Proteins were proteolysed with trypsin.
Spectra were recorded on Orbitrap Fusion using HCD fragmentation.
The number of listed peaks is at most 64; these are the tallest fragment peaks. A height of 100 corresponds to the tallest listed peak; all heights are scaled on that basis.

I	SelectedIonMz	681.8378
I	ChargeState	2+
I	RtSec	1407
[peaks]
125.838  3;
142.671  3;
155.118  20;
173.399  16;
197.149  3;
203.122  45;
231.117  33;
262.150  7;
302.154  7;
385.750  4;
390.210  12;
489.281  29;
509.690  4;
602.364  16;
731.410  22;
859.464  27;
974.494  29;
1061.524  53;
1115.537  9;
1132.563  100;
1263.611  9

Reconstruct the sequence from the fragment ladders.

The precursor at m/z 681.8378, charge 2+, has a neutral mass of 1361.661 Da.

Starting from water plus a proton (19.018), the y series reads from the C-terminus:
y2 262.150: +243.132 = possibly D + K, or R + S (order not shown)
y3 390.210: +128.060 = Q
y4 489.281: +99.071 = V
y5 602.364: +113.083 = L/I
y6 731.410: +129.046 = E
y7 859.464: +128.054 = Q
y8 974.494: +115.030 = D
y9 1061.524: +87.030 = S
y10 1132.563: +71.039 = A
y11 1263.611: +131.048 = M
The last y ion falls 99.06 short of MH+, which corresponds to V

The b series is read from the N-terminus and starts from a proton (1.007):
b2 231.117: +230.110 = possibly E + T, or M + V (order not shown)
b3 302.154: +71.037 = A

The steps fix VMASDQELVQ<243.132>, where a mass stands for residues that they leave open. L = Leu or Ile.

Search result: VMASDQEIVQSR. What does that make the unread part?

SR weighs 243.133, for the gap of 243.132.
Whole peptide: calculated 1361.661 Da, measured 1361.661.

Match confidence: 99%
Interpreted peaks:
203.122 a2
231.117 b2
262.150 y2
302.154 b3
390.210 y3
489.281 y4
602.364 y5
731.410 y6
859.464 y7
974.494 y8
1061.524 y9
1115.537 y10-NH3
1132.563 y10
1263.611 y11